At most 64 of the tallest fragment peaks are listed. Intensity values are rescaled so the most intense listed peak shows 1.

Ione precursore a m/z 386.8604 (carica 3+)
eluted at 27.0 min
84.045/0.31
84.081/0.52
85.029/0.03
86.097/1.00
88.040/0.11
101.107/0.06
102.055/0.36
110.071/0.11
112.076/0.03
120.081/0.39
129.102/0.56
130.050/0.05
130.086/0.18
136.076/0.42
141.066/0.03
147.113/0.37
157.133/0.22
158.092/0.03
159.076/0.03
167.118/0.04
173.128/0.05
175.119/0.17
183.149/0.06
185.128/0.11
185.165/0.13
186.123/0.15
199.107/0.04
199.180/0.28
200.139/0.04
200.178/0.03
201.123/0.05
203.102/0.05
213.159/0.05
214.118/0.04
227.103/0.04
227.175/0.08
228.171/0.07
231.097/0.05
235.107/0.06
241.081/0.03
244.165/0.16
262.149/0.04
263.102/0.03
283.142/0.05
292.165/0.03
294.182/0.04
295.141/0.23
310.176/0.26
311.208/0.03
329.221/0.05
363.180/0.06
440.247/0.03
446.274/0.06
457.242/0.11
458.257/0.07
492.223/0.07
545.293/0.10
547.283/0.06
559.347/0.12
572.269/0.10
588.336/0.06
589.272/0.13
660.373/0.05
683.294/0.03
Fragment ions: 84.045 = Imm-E-H2O, 84.081 = Imm-K-NH3, 88.040 = Imm-D, 101.107 = a1, 102.055 = Imm-E, 120.081 = Imm-F, 129.102 = y1-H2O, 130.086 = y1-NH3, 136.076 = Imm-Y, 147.113 = y1, 200.178 = a2, 228.171 = b2, 292.165 = y2-H2O, 310.176 = y2, 311.208 = b3-H2O, 329.221 = b3, 440.247 = b4-H2O, 457.242 = y3, 458.257 = b4, 572.269 = y4, 683.294 = y5-H2O
Call: KVTEEDFYK
Chance of being right: 99%
Mods: none
Calculated mass: 1157.5605 Da
Precursor mass error: -0.9 ppm
Cleavages seen: 7 of 8
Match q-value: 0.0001
Residues the ladder does not order: K1-V2

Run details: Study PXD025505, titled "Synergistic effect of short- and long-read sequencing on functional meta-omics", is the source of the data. Sample details: organism: human gut metagenome; material: feces; clinical group: healthy; extract: protein fraction from sequential DNA/RNA/protein extraction, in-gel tryptic digest. Digestion enzyme: trypsin. Data were collected on Q Exactive HF.